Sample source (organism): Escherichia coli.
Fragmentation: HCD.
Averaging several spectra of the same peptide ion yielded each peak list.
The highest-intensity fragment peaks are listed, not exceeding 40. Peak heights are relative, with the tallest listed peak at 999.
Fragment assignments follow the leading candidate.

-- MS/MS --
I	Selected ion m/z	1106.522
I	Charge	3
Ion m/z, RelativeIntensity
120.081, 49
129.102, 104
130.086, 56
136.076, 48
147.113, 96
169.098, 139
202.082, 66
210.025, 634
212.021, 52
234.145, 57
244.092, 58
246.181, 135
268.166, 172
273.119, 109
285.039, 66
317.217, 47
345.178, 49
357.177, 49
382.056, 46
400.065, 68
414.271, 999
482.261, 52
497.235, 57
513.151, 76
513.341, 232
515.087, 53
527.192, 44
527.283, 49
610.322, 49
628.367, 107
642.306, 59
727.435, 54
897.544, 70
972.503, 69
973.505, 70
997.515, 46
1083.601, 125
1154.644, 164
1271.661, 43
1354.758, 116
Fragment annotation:
120.081 immonium F
129.102 y1-H2O+
130.086 y1-NH3+
147.113 y1+
202.082 b2+
234.145 y2+
273.119 b3+
345.178 y3-H2O+
997.515 y9+
Top candidate: SNAVSLVTSSNSC(cam)PAN(deam)TEQVC(cam)LTFSSVIESK (very low, 30%) / SNAVSLVTSSN(deam)SC(cam)PANTEQVC(cam)LTFSSVIESK (very low, 30%)
The site of the modification is ambiguous.